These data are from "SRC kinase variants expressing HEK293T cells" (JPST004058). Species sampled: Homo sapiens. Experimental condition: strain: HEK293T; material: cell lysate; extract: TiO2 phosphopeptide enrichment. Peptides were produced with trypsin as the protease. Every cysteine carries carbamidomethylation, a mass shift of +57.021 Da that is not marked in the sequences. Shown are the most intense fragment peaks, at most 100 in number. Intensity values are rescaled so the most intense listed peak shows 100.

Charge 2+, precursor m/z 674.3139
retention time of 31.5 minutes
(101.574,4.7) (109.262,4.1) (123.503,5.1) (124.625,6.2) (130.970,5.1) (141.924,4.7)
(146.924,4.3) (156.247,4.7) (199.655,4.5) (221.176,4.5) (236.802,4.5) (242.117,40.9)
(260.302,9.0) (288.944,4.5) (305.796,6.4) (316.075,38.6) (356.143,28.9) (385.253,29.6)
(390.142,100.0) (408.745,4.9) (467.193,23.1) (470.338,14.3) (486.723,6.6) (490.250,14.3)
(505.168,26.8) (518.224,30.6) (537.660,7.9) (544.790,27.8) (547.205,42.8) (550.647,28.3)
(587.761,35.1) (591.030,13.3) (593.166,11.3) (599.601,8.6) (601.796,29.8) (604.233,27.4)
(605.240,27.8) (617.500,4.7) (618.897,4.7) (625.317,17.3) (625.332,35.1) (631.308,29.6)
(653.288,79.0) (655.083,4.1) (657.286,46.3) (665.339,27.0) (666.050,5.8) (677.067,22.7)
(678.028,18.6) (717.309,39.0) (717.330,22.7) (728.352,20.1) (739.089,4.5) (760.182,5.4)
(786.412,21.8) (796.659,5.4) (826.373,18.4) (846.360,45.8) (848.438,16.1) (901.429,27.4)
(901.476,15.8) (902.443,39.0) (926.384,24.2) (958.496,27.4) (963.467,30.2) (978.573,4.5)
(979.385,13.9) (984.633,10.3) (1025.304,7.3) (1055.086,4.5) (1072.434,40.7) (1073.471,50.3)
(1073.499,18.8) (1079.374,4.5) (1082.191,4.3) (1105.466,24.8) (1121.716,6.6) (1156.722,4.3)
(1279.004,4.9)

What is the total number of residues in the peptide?
A total of 10 residues.

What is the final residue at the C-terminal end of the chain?
Lysine, i.e. K.

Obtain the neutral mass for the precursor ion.
1346.613 Da = 2 × (m/z − 1.00728).

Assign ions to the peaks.
390.142: y2+ +Y(ph)K
505.168: y3+ +D
604.233: y4+ +V
717.330: y5+ +L
846.360: y6+ +E
631.308: b5+
958.496: b8+ +LVD
625.332: p-H3PO4++
356.143: int. PEE

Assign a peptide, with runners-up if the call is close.
FKPEELVDY(ph)K [secure, 99%]

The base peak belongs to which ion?
m/z 390.142 represents y2+, namely the last 2 residues (YK), charge 1+.

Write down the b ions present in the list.
b5 and b8.

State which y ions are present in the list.
y2, y3, y4, y5 and y6.